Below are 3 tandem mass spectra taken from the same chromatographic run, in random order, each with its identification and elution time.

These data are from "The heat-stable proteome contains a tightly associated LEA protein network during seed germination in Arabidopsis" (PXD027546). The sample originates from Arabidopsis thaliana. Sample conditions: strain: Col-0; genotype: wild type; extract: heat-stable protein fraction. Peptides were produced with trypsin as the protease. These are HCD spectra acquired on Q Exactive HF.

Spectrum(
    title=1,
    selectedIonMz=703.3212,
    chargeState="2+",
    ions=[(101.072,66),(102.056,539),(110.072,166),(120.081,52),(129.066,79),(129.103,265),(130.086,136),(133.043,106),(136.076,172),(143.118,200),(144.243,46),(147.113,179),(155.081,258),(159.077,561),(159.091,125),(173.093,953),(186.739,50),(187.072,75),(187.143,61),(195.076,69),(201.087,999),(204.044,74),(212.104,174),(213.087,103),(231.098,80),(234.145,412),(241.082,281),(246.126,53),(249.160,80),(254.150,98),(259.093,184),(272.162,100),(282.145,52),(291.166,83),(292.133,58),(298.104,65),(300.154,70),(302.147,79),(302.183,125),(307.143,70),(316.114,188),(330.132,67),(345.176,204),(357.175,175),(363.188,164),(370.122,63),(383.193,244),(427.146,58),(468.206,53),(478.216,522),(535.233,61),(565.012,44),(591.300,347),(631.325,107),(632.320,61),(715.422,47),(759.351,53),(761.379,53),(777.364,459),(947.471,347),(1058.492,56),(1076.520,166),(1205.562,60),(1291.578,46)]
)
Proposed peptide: AEEEGIE[+57.0215]IDESK 0.90
Fragment ions: b2 201.087; a2 173.093; internal EG-CO 159.077; imm. E 102.056; y4 478.216; y6 777.364; y2 234.145; y8 947.471; y5 591.300; internal EE-H2O 241.082; y1-H2O 129.103; y3-H2O 345.176; internal EEG 316.114; internal EE 259.093; y1 147.113; internal GIE[+57.0215] 357.175; y9 1076.520; y3 363.188; y1-NH3 130.086; internal IE[+57.0215]-CO 272.162; internal EE-CO 231.098; internal EG 187.072; internal IE[+57.0215] 300.154; b3 330.132; internal EEG-H2O 298.104; y10 1205.562; y9-H2O 1058.492; y6-H2O 759.351; internal IE[+57.0215]-H2O 282.145
Retention time: 35.0 min

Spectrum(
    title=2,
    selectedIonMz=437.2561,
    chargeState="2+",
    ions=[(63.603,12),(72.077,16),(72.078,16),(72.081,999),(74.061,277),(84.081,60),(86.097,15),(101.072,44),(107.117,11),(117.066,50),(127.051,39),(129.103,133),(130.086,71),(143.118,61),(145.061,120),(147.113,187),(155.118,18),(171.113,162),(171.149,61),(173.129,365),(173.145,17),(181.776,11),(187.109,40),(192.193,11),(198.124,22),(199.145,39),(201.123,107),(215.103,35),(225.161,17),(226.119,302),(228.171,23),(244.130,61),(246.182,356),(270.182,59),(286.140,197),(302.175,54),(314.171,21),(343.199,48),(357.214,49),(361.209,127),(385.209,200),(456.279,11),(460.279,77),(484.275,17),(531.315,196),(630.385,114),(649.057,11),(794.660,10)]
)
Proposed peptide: [+43.0058]-TVVAVDVK 0.90
Fragment ions: imm. V 72.081; y2 246.182; b2-H2O 226.119; imm. T 74.061; internal VAVD 385.209; internal AVD 286.140; y5 531.315; y1 147.113; internal VA 171.113; y1-H2O 129.103; y3 361.209; b1 145.061; y6 630.385; y4 460.279; y1-NH3 130.086; internal VA-CO 143.118; b2 244.130; internal VV-CO 171.149; imm. K-NH3 84.081; internal VVA 270.182; a1 117.066; b3 343.199; internal VD-CO 187.109; internal VV 199.145; internal VD 215.103; y2-H2O 228.171; internal VDV 314.171
Retention time: 47.7 min

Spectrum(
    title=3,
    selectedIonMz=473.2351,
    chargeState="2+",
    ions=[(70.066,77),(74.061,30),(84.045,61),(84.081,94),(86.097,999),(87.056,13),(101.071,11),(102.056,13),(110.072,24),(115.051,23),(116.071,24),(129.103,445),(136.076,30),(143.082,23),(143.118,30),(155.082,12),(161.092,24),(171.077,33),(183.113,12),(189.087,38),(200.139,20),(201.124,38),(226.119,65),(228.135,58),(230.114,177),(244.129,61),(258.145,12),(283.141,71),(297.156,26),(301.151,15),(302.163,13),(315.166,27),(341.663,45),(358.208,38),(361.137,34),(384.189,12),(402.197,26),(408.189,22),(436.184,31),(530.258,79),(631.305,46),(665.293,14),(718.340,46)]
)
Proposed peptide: GGLSTGDKPGG 0.99
Fragment ions: imm. L/I 86.097; y3 230.114; imm. K-NH3 84.081; y6 530.258; imm. P 70.066; internal DK 244.129; b3 228.135; y8 718.340; y7 631.305; internal ST 189.087; y4 358.208; internal LS 201.124; internal STGD 361.137; internal ST-H2O 171.077; imm. T 74.061; b4 315.166; internal TGDK 402.197; b4-H2O 297.156; internal ST-CO 161.092; b2 115.051; a3 200.139; internal GDK 301.151; a2 87.056; internal PG 155.082; internal LS-H2O 183.113; internal GLS 258.145
Retention time: 18.8 min